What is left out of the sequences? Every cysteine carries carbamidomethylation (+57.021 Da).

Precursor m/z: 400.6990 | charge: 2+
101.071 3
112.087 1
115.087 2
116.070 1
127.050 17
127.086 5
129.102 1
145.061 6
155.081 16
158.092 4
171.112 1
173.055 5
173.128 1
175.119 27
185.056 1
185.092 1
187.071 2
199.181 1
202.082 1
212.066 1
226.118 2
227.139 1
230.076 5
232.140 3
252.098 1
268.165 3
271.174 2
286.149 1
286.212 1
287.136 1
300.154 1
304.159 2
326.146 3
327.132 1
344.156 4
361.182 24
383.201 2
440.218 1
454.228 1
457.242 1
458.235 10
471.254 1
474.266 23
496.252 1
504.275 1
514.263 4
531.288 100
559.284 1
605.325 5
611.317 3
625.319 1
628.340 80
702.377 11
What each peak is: 175.12 y(1) | 304.16 y(2) | 361.18 y(3) | 474.27 y(4) | 531.29 y(5) | 628.34 y(6) | 173.06 b(2) | 327.13 b(4) | 158.09 y(1)-NH3 | 286.15 y(2)-H2O | 287.14 y(2)-NH3 | 344.16 y(3)-NH3 | 457.24 y(4)-NH3 | 514.26 y(5)-NH3 | 611.32 y(6)-NH3 | 252.10 b(3)-H2O | 145.06 a(2) | 127.09 int. PG-CO | 155.08 int. PG | 171.11 int. GL | 187.07 int. GE | 268.17 int. PGL | 300.15 int. LGE | 454.23 int. PGLGE | 112.09 R-NH3 immonium
Peptide matches: {"GDPGLGER": "very strong"}
Modified residues: none
Explained intensity: 79%
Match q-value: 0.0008
Neutral mass: 799.383 Da

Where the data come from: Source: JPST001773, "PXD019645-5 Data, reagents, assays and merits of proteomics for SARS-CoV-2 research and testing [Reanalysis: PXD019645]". The enzyme used for digestion was trypsin. Analysis was carried out on Orbitrap Fusion Lumos.